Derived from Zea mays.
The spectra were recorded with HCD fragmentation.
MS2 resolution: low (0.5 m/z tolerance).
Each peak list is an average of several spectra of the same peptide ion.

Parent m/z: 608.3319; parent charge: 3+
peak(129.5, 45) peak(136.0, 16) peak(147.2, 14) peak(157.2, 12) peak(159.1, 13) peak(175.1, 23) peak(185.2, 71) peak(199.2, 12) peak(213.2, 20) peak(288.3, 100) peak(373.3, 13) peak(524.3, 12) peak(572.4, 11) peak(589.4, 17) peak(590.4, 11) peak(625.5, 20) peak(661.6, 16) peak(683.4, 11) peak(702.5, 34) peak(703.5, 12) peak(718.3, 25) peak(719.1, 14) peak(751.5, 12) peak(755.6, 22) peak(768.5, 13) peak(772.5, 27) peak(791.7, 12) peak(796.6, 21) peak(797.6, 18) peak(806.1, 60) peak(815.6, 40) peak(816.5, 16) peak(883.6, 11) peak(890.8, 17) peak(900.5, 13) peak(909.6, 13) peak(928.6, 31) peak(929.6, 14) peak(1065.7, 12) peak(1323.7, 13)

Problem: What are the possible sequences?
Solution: {"LVTGGTDNHLILWDLR": 0.99}

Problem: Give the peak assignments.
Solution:
- y(1), 175.1
- y(2), 288.3
- y(4), 589.4
- y(5), 702.5
- y(6), 815.6
- y(7), 928.6
- y(8), 1065.7
- y(13)++, 755.6
- y(14)++, 806.1
- b(2), 213.2
- b(14)++, 768.5
- y(1)-H2O, 157.2
- y(4)-NH3, 572.4
- y(8)-H2O++, 524.3
- a(2), 185.2
- imm W, 159.1
- y(5) 13C, 703.5
- y(6) 13C, 816.5
- y(7) 13C, 929.6

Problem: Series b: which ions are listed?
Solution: b2 and b14.

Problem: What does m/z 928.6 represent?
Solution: m/z 928.6 represents y(7), namely the last 7 residues (LILWDLR), charge 1+.